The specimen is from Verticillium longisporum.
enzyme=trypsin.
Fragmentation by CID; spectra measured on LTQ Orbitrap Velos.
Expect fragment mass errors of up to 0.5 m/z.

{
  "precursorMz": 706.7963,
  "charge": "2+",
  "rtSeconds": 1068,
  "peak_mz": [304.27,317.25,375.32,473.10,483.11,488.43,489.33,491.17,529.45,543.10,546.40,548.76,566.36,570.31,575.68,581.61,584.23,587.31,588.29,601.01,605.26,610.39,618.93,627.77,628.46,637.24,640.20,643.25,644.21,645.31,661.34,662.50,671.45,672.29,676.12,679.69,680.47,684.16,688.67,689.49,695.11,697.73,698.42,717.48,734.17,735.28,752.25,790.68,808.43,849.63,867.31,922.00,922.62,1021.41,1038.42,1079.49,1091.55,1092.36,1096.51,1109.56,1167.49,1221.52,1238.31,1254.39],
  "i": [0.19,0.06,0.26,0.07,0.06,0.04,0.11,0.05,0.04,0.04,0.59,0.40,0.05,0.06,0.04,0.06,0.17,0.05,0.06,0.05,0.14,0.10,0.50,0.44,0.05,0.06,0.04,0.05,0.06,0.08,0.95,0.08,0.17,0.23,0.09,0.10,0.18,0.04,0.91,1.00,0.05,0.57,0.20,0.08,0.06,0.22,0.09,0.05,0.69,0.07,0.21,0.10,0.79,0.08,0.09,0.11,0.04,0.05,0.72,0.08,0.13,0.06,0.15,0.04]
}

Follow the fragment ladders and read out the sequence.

Precursor: m/z 706.7963; charge: 2+; neutral mass: 1411.578 Da.

From a start of water plus a proton (19.018), the y ions read from the C-terminal end:
y2 304.27: +285.25 = a gap, perhaps E + R, or V + W
y3 375.32: +71.05 = A
y4 489.33: +114.01 = N
y5 546.40: +57.07 = G
y6 661.34: +114.94 = D
y7 808.43: +147.09 = F
y8 922.62: +114.19 = N
y? 1096.51: +173.89 = tentatively S + S
y? 1167.49: +70.98 = A
Intact peptide (MH+) less the final y ion: 245.10 = a gap, perhaps M + N

b series, reading in from the N-terminus, initial value a proton (1.007):
b? 317.25: +316.24 = a gap, perhaps C(+57.02) + R
b? 491.17: +173.92 = tentatively S + S
b? 605.26: +114.09 = N
b? 752.25: +146.99 = F
b? 867.31: +115.06 = D
b? 1038.42: +171.11 = a gap, perhaps G + N
b? 1109.56: +71.14 = A
b? 1238.31: +128.75 = E
The last b ion falls 156.26 short of MH+ minus water, which corresponds to R

That gives [245.10 Da]A[173.92 Da]NFDGNAER; these steps do not settle the rest.

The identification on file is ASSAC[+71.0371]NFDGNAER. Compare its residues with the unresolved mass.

245.10 Da is ASS, whose residues add up to 245.101.
173.92 Da is C[+71.0371], whose residues add up to 174.046.
Total: 1411.579 Da calculated, 1411.578 Da from the precursor.

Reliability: highly likely, 90%
Assigned peaks:
y2	304.27
b4	317.25
y3	375.32
b5-H2O	473.10
y4	489.33
b5	491.17
y5	546.40
y9++	548.76
y10++	584.23
b6-H2O	587.31
b6-NH3	588.29
b6	605.26
y11++	627.77
y6-H2O	643.25
y6-NH3	644.21
y6	661.34
y6 isotope	662.50
y12++	671.45
parent-H2O++	697.73
b7-NH3	735.28
b7	752.25
y7	808.43
b8	867.31
y8	922.62
b10-NH3	1021.41
b10	1038.42
y9-NH3	1079.49
b11-H2O	1091.55
b11-NH3	1092.36
y9	1096.51
b11	1109.56
y10	1167.49
b12-NH3	1221.52
b12	1238.31